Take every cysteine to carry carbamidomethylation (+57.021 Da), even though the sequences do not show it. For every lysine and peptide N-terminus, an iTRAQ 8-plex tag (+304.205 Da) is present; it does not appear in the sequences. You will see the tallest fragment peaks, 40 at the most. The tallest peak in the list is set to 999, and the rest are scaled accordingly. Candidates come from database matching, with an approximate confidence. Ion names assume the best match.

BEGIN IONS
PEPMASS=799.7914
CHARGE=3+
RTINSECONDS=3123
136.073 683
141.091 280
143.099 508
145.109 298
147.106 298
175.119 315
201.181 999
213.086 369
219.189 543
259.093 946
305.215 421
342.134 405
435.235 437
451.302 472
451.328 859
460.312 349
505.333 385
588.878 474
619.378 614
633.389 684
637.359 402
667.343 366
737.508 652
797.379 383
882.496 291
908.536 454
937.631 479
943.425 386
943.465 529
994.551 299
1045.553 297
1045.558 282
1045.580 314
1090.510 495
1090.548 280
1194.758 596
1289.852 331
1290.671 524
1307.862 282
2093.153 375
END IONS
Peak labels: 175.119 is y1 +R, 435.235 is y3 +PY, 943.425 is y7, 1090.510 is y8 +F, 737.508 is b1 +K, 937.631 is b3 +IS, 1194.758 is b6 +AVS, 1307.862 is b7 +I, 460.312 is b3-H2O++, 588.878 is b6-H2O++, 1289.852 is b7-H2O, 136.073 is Y immonium, 305.215 is cleaved tag
Candidate: KISAVSIFFETMPYR - 99%
Mods: only the fixed ones
Formula: C98[13C]14H177N25[15N]2O28S
Bonds covered: 7 of 14
Precursor neutral mass: 2396.352 Da
Stretches of unproven order: I2-S3, A4-S6, F9-M12, P13-Y14

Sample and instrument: The sample was sourced from Arachis hypogaea. The sample: run type: fraction series; material: shell; extract: high-pH reversed-phase peptide fraction; itraq channels: mixed treatment conditions. The protease used was trypsin. The data come from TripleTOF 5600.